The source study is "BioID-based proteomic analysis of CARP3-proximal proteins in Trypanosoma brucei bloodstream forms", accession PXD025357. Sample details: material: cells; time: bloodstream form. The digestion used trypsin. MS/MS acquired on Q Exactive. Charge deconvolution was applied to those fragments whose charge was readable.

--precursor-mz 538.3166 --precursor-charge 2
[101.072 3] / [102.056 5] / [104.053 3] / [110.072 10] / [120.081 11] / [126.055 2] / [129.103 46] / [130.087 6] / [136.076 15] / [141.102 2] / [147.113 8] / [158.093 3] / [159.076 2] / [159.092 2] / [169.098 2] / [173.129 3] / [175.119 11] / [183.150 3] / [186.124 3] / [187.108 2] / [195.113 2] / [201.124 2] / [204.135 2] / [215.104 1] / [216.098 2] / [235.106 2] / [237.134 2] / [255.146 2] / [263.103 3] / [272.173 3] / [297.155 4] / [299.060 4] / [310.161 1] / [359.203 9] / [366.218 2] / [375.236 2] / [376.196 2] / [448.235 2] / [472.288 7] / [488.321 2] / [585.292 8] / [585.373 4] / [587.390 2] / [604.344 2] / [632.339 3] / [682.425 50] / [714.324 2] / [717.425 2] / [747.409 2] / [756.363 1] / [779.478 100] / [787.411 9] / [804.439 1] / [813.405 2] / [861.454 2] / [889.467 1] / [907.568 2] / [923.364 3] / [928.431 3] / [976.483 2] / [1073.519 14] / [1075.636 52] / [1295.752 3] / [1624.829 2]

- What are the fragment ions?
  175.119 → y1 +R
272.173 → y2 +P
359.203 → y3 +S
472.288 → y4 +L
585.373 → y5 +L
682.425 → y6 +P
779.478 → y7 +P
907.568 → y8 +K
297.155 → b3 +[Gln->pyro-Glu]-QGK
604.344 → b6 +PPL
717.425 → b7 +L
158.093 → y1-NH3
255.146 → y2-NH3
376.196 → b4-H2O
173.129 → internal-LS-CO
186.124 → internal-GK
195.113 → internal-PP
201.124 → internal-LS
101.072 → immonium Q

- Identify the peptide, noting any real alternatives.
  [Gln->pyro-Glu]-QGKPPLLSPR - firm

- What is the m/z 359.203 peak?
  Ion: y3. m/z: 359.203. Corresponds to the last 3 residues (SPR), charge 1+.